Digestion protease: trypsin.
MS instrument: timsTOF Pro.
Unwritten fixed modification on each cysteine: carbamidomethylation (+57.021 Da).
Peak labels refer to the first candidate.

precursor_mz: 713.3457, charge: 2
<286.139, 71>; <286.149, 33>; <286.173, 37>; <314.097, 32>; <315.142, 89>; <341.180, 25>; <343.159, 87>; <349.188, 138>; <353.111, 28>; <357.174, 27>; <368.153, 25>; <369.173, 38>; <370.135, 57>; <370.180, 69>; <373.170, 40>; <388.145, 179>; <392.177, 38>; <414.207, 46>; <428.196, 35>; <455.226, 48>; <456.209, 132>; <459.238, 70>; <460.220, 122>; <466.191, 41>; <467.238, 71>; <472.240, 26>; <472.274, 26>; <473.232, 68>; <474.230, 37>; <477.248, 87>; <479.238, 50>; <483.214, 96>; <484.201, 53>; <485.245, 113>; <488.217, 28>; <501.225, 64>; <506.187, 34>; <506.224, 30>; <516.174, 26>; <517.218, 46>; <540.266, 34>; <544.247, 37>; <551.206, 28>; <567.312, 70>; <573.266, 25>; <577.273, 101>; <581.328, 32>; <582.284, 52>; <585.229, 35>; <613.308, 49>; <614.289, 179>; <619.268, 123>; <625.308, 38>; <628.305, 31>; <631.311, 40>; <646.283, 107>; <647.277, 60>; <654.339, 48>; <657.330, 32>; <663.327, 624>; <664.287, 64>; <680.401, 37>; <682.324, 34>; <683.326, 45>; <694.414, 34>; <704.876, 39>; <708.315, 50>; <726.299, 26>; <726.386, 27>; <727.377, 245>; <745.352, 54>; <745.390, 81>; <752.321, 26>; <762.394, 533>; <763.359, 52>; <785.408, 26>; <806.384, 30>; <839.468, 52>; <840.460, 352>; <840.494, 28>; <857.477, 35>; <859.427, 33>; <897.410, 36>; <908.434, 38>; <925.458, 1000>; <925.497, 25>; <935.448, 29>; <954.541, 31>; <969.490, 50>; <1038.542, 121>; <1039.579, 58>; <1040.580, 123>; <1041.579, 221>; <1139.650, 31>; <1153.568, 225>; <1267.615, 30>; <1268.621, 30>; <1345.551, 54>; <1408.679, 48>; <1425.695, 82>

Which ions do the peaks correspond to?
| m/z | ion |
|---|---|
| 349.188 | y3 +MAK |
| 477.248 | y4 +Q |
| 663.327 | y5 +W |
| 762.394 | y6 +V |
| 925.458 | y7 +Y |
| 1038.542 | y8 +L |
| 1153.568 | y9 +D |
| 1267.615 | y10 +N |
| 388.145 | b4 |
| 501.225 | b5 +L |
| 664.287 | b6 +Y |
| 763.359 | b7 +V |
| 459.238 | y4-H2O |
| 460.220 | y4-NH3 |
| 908.434 | y7-NH3 |
| 625.308 | y10-H2O(2+) |
| 370.135 | b4-H2O |
| 483.214 | b5-H2O |
| 484.201 | b5-NH3 |
| 646.283 | b6-H2O |
| 745.352 | b7-H2O |
| 473.232 | a5 |
| 315.142 | internal WQ |
| 343.159 | internal NDL |
| 506.224 | internal NDLY |
| 517.218 | internal WQMA |
| 577.273 | internal YVWQ |
| 1268.621 | y10+i |

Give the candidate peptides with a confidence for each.
GTNDLYVWQMAK
Confidence in the match: 0.99
Could also be: none in contention

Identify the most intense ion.
The ion y7 gives the peak at m/z 925.458; it corresponds to the last 7 residues (YVWQMAK), charge 1+.

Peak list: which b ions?
b4, b5, b6 and b7.

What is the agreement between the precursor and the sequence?
The m/z should be 713.3452 in theory, so the error is +0.7 ppm.